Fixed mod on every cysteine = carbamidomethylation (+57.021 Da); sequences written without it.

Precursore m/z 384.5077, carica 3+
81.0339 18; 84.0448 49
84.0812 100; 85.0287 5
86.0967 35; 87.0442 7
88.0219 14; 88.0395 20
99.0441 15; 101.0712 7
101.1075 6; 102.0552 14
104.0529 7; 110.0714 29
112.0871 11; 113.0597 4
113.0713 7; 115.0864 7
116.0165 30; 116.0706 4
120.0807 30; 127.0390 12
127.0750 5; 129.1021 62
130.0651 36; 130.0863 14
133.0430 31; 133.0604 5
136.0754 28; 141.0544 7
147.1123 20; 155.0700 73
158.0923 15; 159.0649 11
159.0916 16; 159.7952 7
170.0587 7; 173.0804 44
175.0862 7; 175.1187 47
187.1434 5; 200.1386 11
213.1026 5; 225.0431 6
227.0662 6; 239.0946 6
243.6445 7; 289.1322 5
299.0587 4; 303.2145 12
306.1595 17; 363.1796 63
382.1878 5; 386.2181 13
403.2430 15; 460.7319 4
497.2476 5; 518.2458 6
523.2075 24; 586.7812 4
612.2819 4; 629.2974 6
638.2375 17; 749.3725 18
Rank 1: KAWQDCGMR (confidence 99%)
Mods: only the fixed ones | Formula: C47H74N16O14S2 | Calculated mass: 1150.5012 Da | Precursor mass error: +0.1 ppm | Matched intensity: 42% | Bonds covered: 7 of 8 | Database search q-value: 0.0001 | From protein: Fetuin-B (FETUB, Q9UGM5) | Residues: 99-107 | Species: Homo sapiens | Precursor neutral mass: 1150.501 Da
Matched peaks:
81.0339 18 (?); 84.0448 49 (immonium Q-NH3)
84.0812 100 (immonium K-NH3); 85.0287 5 (?)
86.0967 35 (?); 87.0442 7 (?)
88.0219 14 (?); 88.0395 20 (immonium D)
99.0441 15 (?); 101.0712 7 (immonium Q)
101.1075 6 (a1); 102.0552 14 (?)
104.0529 7 (immonium M); 110.0714 29 (?)
112.0871 11 (immonium R-NH3); 113.0597 4 (?)
113.0713 7 (?); 115.0864 7 (?)
116.0165 30 (?); 116.0706 4 (?)
120.0807 30 (?); 127.0390 12 (?)
127.0750 5 (?); 129.1021 62 (?)
130.0651 36 (?); 130.0863 14 (?)
133.0430 31 (immonium C(cam)); 133.0604 5 (?)
136.0754 28 (?); 141.0544 7 (?)
147.1123 20 (?); 155.0700 73 (?)
158.0923 15 (y1-NH3); 159.0649 11 (?)
159.0916 16 (immonium W); 159.7952 7 (?)
170.0587 7 (?); 173.0804 44 (?)
175.0862 7 (?); 175.1187 47 (y1)
187.1434 5 (?); 200.1386 11 (b2)
213.1026 5 (?); 225.0431 6 (?)
227.0662 6 (?); 239.0946 6 (?)
243.6445 7 (?); 289.1322 5 (y2-NH3)
299.0587 4 (?); 303.2145 12 (?)
306.1595 17 (y2); 363.1796 63 (y3)
382.1878 5 (?); 386.2181 13 (b3)
403.2430 15 (?); 460.7319 4 (?)
497.2476 5 (b4-NH3); 518.2458 6 (?)
523.2075 24 (y4); 586.7812 4 (?)
612.2819 4 (b5-NH3); 629.2974 6 (b5)
638.2375 17 (y5); 749.3725 18 (?)

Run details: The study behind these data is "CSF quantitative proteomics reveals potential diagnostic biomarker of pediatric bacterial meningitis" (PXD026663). The sample was sourced from Homo sapiens. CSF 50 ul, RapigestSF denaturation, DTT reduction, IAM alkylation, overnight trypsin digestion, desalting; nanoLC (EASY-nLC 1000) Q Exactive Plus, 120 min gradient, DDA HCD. The sample: material: cerebrospinal fluid. Peptides were generated by digestion with trypsin. Fragments with a clear isotope pattern were recalculated as singly charged ions.